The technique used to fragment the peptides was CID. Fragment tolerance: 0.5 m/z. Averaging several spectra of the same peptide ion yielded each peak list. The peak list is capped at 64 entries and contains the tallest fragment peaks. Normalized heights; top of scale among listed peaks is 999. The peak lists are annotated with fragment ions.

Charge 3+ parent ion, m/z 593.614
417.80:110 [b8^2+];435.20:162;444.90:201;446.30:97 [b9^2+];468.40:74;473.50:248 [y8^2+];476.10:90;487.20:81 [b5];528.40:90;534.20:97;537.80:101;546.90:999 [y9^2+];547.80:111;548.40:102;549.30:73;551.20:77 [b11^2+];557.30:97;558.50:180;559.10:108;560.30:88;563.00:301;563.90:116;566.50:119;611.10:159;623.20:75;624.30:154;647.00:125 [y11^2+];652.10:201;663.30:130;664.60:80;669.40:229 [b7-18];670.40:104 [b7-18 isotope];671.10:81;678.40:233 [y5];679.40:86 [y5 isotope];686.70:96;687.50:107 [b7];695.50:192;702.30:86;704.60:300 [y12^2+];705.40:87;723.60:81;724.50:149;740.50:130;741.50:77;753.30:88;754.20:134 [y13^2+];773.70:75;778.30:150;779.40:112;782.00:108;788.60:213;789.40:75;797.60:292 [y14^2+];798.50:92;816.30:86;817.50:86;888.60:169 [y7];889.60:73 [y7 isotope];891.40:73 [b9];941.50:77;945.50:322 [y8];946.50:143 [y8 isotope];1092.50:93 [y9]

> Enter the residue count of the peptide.
Length: 16 residues.

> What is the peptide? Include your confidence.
{"ANSVDTVM[Oxidation]GPLTWDEK": 0.99}

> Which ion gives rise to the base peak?
m/z 546.90 is identified as y9^2+, representing the last 9 residues (MGPLTWDEK), charge 2+.

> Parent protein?
Leu/Ile/Val-binding protein (livJ, P0AD96), residues 329 to 344.

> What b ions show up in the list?
b5, b7, b8, b9 and b11.

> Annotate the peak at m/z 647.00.
The m/z 647.00 peak is y11^2+, meaning the last 11 residues (TVMGPLTWDEK), charge 2+.